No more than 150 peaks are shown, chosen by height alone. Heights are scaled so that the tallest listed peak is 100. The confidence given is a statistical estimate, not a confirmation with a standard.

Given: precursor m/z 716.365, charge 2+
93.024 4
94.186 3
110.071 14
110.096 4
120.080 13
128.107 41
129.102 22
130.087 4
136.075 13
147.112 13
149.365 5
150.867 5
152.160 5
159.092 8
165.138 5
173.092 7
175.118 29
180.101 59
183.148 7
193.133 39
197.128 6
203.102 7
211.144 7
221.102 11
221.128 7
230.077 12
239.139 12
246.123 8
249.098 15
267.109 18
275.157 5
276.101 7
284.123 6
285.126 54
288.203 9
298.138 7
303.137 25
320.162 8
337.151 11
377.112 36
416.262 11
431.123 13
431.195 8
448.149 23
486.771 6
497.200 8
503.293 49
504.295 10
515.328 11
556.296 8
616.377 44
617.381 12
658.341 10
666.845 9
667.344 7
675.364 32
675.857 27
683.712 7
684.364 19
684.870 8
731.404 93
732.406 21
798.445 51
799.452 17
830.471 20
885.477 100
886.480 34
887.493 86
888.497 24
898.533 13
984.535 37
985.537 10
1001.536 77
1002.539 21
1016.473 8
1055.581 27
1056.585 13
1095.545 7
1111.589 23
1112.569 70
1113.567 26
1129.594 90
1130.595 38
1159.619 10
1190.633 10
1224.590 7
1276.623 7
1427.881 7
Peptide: [Acetyl]-LM[Oxidation]QNGVDISQIR (0.80); or none of these (0.20)
Measured neutral mass: 1430.715 Da
Peak identities: a1 = 128.107, y1 = 175.118, b2-CH4SO = 239.139, internal M[Oxidation]Q = 276.101, b2-H2O = 285.126, y2 = 288.203, b2 = 303.137, y3 = 416.262, b3 = 431.195, y4 = 503.293, y4 iso1 = 504.295, y10-H2O^2 = 556.296, y5 = 616.377, y5 iso1 = 617.381, parent-CH4SO^2 = 684.364, parent-CH4SO^2 iso1 = 684.870, y6 = 731.404, y6 iso1 = 732.406, y7 = 830.471, y8 = 887.493, y8 iso1 = 888.497, y9 = 1001.536, y9 iso1 = 1002.539, b9 = 1016.473, y10-H2O = 1111.589, y10-NH3 = 1112.569, y10-NH3 iso1 = 1113.567, y10 = 1129.594, y10 iso1 = 1130.595, y11 = 1276.623

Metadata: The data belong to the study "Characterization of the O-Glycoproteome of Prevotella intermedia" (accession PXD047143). Derived from Prevotella intermedia ATCC 25611 = DSM 20706. Conditions of this sample: strain: ATCC 25611. Digestion of the proteins employed trypsin. Run on Orbitrap Fusion Lumos.